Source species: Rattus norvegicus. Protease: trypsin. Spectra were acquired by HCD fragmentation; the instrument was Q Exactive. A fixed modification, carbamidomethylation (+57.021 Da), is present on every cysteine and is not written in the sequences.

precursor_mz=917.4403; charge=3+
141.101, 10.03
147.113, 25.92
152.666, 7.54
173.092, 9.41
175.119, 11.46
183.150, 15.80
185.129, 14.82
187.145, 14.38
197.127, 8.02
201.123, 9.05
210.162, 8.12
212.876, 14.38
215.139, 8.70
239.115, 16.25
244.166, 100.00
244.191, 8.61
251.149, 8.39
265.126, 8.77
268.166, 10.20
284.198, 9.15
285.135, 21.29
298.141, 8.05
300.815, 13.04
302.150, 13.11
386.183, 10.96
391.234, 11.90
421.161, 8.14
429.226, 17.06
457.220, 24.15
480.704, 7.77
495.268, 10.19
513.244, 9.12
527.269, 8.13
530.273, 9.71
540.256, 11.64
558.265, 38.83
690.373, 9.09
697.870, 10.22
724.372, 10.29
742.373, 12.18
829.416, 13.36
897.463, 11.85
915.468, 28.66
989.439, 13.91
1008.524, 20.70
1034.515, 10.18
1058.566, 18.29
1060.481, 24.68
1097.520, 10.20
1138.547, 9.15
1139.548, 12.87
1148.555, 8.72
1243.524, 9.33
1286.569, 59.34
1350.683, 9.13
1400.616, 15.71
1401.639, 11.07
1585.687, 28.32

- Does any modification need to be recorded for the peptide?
  None.

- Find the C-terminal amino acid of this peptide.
  The residue is lysine (K).

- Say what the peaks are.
  244.166 y2, 1286.569 y11, 558.265 b5, 915.468 b8, 1585.687 y14, 147.113 y1, 1060.481 y9, 457.220 b4, 285.135 internal-FH, 429.226 a4, 239.115 internal-HT, 1400.616 y12, 989.439 y8, 829.416 y7, 302.150 b3-H2O, 742.373 y6, 391.234 y3, 897.463 b8-H2O, 540.256 b5-H2O, 386.183 internal-TFH, 724.372 y6-H2O, 495.268 internal-PFIH, 1034.515 b9-H2O, 530.273 a5, 173.092 b2, 1138.547 y20-H2O++, 1350.683 b12, 251.149 internal-IH, 298.141 internal-PEA

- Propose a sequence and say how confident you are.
  ATFHTPFIHLGQNPEACSSYTFPK (0.99)

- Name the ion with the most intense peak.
  Identity of m/z 244.166: y2 - the last 2 residues (PK), charge 1+.

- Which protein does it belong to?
  Enoyl-CoA delta isomerase 2 (Eci3, A0A0G2K277), residues 227 to 250.